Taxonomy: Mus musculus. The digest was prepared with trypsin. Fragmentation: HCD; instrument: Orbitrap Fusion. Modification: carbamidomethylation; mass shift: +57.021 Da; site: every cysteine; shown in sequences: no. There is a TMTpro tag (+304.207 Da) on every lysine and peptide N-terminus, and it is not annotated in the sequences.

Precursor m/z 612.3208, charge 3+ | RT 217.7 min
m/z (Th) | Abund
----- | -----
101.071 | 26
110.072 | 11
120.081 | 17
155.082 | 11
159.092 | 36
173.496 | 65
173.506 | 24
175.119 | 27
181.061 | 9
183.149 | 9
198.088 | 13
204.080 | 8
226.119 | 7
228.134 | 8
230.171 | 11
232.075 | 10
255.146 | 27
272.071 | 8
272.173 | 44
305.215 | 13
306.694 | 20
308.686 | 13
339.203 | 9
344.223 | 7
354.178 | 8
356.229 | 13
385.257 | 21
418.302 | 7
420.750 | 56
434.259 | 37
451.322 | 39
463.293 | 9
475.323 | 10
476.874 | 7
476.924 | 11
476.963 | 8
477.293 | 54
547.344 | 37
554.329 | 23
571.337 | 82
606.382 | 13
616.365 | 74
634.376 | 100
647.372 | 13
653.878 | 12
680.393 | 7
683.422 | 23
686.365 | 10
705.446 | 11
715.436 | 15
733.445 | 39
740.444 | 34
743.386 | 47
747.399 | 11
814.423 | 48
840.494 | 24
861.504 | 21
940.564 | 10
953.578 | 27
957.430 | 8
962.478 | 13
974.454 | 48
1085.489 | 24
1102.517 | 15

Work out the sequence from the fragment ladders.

Precursor: m/z 612.3208; charge: 3+; neutral mass: 1833.941 Da.

y ladder, read from the C-terminal end, beginning with water plus a proton (19.018):
y1 175.119: +156.101 = R
y2 272.173: +97.054 = P
y3 385.257: +113.084 = L/I
y4 571.337: +186.080 = W
y5 686.365: +115.028 = D
y6 743.386: +57.021 = G
y7 814.423: +71.037 = A
y8 974.454: +160.031 = C(+57.02)
y9 1102.517: +128.063 = Q
Going from the last y ion to the whole peptide (MH+): 732.43 = residues left unassigned

Take a proton (1.007) as the start and read the b series from the N-terminus:
b1 434.259: +433.252 = E with the terminal +304.21
b2 547.344: +113.085 = L/I
b3 634.376: +87.032 = S
b4 733.445: +99.069 = V
b5 861.504: +128.059 = Q

Peptide matched to the spectrum: ELSVQCAGDWLPR, computed mass 1833.937 Da. The masses do not tell L from I, so that choice is not read from the ladders.

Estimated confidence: 99%
Matched peaks: b3 634.376, y4 571.337, b3-H2O 616.365, y7 814.423, y8 974.454, y6 743.386, y2 272.173, b4 733.445, b1 434.259, b2 547.344, imm(W) 159.092, y1 175.119, y2-NH3 255.146, imm(Q) 101.071, y9-NH3 1085.489, y3 385.257, b5 861.504, y9 1102.517, b4-H2O 715.436, whole tag 305.215, a3 606.382, a4 705.446, y5 686.365, internal CA 232.075, internal CA-CO 204.080, y8-NH3 957.430, internal VQ 228.134
Looks chimeric with: GIHVEIPGAQAESLGPLQVAR (4+, m/z 612.35): b2 475.323, y6 683.422, y7 740.444, b5 840.494, y9 940.564, b6 953.578